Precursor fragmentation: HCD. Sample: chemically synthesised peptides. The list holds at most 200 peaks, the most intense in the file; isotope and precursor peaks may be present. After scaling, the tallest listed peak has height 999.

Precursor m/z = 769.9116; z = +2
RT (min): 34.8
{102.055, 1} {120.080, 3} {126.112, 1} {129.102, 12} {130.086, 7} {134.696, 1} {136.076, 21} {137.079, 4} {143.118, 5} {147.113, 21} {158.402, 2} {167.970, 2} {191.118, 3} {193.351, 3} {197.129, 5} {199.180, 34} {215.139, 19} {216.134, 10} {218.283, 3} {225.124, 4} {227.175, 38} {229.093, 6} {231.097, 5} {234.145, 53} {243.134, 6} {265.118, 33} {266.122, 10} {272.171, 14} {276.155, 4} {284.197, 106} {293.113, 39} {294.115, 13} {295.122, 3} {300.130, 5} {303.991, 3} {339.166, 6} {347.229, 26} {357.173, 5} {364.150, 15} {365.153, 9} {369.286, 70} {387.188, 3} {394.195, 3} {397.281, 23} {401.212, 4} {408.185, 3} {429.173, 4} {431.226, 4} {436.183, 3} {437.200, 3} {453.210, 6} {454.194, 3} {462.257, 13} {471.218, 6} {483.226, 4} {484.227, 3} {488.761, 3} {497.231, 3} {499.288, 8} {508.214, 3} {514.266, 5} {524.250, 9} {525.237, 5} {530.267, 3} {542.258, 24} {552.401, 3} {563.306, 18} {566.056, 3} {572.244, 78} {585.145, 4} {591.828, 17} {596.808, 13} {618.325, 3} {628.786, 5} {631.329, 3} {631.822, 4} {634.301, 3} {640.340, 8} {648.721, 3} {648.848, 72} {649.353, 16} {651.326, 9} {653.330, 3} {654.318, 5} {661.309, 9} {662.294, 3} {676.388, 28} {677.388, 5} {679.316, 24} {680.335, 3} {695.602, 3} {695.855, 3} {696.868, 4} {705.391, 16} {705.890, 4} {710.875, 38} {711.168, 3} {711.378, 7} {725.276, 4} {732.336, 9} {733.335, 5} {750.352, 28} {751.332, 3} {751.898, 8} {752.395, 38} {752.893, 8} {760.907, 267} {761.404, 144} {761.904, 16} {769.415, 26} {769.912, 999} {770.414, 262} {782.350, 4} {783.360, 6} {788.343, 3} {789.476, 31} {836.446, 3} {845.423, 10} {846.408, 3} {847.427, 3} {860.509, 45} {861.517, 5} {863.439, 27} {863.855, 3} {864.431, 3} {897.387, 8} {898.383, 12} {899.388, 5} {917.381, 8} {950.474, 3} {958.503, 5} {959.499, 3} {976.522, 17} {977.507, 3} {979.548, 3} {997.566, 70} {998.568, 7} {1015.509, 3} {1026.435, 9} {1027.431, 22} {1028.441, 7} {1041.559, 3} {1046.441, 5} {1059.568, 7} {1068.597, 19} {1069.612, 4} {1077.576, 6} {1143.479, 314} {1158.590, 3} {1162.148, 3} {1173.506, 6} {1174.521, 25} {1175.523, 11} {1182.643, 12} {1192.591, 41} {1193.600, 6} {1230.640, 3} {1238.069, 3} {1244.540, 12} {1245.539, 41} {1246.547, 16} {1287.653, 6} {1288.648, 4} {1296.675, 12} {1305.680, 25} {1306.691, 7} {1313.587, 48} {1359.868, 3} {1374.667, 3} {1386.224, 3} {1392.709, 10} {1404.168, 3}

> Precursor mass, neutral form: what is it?
The expression (m/z − 1.00728) × 2 evaluates to 1537.809 Da.

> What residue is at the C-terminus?
It is lysine (K).

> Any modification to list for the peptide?
No, none to report.

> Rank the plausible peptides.
EINNAHAILTDISK - 99%

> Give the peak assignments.
m/z 102.055: a1
m/z 129.102: y1-H2O
m/z 130.086: y1-NH3
m/z 147.113: y1
m/z 199.180: internal-IL-CO
m/z 215.139: a2
m/z 216.134: y2-H2O
m/z 225.124: b2-H2O
m/z 227.175: internal-IL
m/z 229.093: internal-NN
m/z 234.145: y2
m/z 243.134: b2
m/z 300.130: internal-NNA
m/z 339.166: b3-H2O
m/z 347.229: y3
m/z 357.173: b3
m/z 453.210: b4-H2O
m/z 454.194: b4-NH3
m/z 462.257: y4
m/z 471.218: b4
m/z 488.761: b9 2+
m/z 499.288: y9 2+
m/z 514.266: a5
m/z 524.250: b5-H2O
m/z 525.237: b5-NH3
m/z 542.258: b5
m/z 563.306: y5
m/z 591.828: y11 2+
m/z 596.808: b11 2+
m/z 640.340: y12-NH3 2+
m/z 648.848: y12 2+
m/z 649.353: y12 2+ 13C
m/z 651.326: a6
m/z 661.309: b6-H2O
m/z 662.294: b6-NH3
m/z 676.388: y6
m/z 677.388: y6 13C
m/z 679.316: b6
m/z 696.868: b13 2+
m/z 705.391: y13 2+
m/z 705.890: y13 2+ 13C
m/z 732.336: b7-H2O
m/z 733.335: b7-H2O 13C
m/z 750.352: b7
m/z 760.907: parent-H2O 2+
m/z 761.404: parent-H2O 2+ 13C
m/z 761.904: parent-H2O 2+ 13C2
m/z 769.912: parent 2+
m/z 770.414: parent 2+ 13C
m/z 789.476: y7
m/z 845.423: b8-H2O
m/z 846.408: b8-NH3
m/z 860.509: y8
m/z 861.517: y8 13C
m/z 863.439: b8
m/z 958.503: b9-H2O
m/z 959.499: b9-H2O 13C
m/z 976.522: b9
m/z 979.548: y9-H2O
m/z 997.566: y9
m/z 998.568: y9 13C
m/z 1059.568: b10-H2O
m/z 1068.597: y10
m/z 1077.576: b10
m/z 1182.643: y11
m/z 1192.591: b11
m/z 1193.600: b11 13C
m/z 1305.680: b12
m/z 1306.691: b12 13C
m/z 1392.709: b13

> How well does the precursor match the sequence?
With a calculated m/z of 769.9123, the error comes to -0.9 ppm.

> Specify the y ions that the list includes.
y1, y2, y3, y4, y5, y6, y7, y8, y9, y10, y11, y12 and y13.

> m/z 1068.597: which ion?
m/z 1068.597 is identified as y10, representing the last 10 residues (AHAILTDISK), charge 1+.

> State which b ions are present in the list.
b2, b3, b4, b5, b6, b7, b8, b9, b10, b11, b12 and b13.